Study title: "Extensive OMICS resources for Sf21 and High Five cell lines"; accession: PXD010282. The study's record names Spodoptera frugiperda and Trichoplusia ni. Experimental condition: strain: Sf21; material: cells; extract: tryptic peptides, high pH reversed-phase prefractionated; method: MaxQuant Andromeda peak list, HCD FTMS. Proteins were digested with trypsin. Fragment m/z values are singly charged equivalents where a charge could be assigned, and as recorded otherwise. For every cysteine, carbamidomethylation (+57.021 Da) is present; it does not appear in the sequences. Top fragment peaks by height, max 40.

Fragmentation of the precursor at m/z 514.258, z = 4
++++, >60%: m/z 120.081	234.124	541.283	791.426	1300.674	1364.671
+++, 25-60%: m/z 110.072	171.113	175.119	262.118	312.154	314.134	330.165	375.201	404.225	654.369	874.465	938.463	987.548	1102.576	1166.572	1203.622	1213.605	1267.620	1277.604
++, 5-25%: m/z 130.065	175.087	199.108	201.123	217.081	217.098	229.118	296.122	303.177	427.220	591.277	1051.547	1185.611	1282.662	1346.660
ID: NFLDTVPTDIM(+15.99)HLHTQR
ID confidence: 0.99
PTMs: oxidation on M11
Formula: C89H140N26O28S
Matched intensity: 90%
Bonds covered: 14 of 16
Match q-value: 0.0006
Measured neutral mass: 2053.003 Da
Stretches of unproven order: N1-F2, D4-T5
Assignments: 110.072 -> immonium H; 120.081 -> immonium F; 171.113 -> PT-CO internal; 175.119 -> y(1)+; 199.108 -> PT internal; 201.123 -> TV internal; 217.081 -> DT internal; 229.118 -> LD internal; 234.124 -> a(2)+; 262.118 -> b(2)+; 296.122 -> PTD-H2O internal; 303.177 -> y(2)+; 312.154 -> LDT-H2O internal; 314.134 -> PTD internal; 330.165 -> LDT internal; 375.201 -> b(3)+; 404.225 -> y(3)+; 427.220 -> PTDI internal; 541.283 -> y(4)+; 591.277 -> b(5)+; 654.369 -> y(5)+; 791.426 -> y(6)+; 874.465 -> y(7)-CH4SO+; 938.463 -> y(7)+; 987.548 -> y(8)-CH4SO+; 1051.547 -> y(8)+; 1102.576 -> y(9)-CH4SO+; 1166.572 -> y(9)+; 1203.622 -> y(10)-CH4SO+; 1267.620 -> y(10)+; 1300.674 -> y(11)-CH4SO+; 1346.660 -> y(11)-H2O+; 1364.671 -> y(11)+